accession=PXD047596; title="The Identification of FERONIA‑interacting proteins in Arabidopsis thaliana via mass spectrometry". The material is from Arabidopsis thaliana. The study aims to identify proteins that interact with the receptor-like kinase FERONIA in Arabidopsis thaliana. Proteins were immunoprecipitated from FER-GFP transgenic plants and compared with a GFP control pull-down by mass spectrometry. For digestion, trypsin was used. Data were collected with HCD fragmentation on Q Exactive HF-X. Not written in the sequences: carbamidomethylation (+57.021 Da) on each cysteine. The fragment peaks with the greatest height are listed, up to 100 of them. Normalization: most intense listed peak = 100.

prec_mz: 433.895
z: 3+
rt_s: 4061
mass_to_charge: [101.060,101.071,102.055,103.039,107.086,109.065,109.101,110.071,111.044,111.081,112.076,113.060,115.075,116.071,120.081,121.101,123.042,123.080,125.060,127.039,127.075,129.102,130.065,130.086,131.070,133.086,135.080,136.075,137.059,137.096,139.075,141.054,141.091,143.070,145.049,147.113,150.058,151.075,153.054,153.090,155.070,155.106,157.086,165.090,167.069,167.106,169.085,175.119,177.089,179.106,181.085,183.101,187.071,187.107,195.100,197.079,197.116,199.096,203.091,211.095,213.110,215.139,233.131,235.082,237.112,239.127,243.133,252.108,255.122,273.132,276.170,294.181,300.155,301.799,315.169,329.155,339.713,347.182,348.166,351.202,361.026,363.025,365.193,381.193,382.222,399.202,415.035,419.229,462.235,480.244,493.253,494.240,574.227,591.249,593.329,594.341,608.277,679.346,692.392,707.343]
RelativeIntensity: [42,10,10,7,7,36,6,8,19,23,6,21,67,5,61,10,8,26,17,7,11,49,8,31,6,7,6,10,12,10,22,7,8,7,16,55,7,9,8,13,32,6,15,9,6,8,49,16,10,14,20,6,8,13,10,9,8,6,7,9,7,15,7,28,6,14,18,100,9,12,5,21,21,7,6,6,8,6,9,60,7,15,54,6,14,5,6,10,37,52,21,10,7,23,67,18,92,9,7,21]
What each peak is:
| m/z | ion |
|---|---|
| 147.11 | y1 |
| 294.18 | y2 |
| 351.20 | y3 |
| 480.24 | y4 |
| 593.33 | y5 |
| 692.39 | y6 |
| 252.11 | b2 |
| 365.19 | b3 |
| 183.10 | b3^2+ |
| 493.25 | b4 |
| 608.28 | b5 |
| 707.34 | b6 |
| 129.10 | y1-H2O |
| 130.09 | y1-NH3 |
| 276.17 | y2-H2O |
| 462.24 | y4-H2O |
| 235.08 | b2-NH3 |
| 347.18 | b3-H2O |
| 348.17 | b3-NH3 |
| 591.25 | b5-NH3 |
| 679.35 | a6 |
| 187.07 | int EG |
| 215.14 | int LE-CO |
| 243.13 | int LE |
| 300.16 | int LEG |
| 101.07 | imm. Q |
| 102.06 | imm. E |
| 110.07 | imm. H |
| 120.08 | imm. F |
Candidate: NHLQDVLEGFK
Confidence in the match: firm
Alternatives: none
PTMs: none
Monoisotopic mass: 1298.6619 Da
Intensity explained: 50%
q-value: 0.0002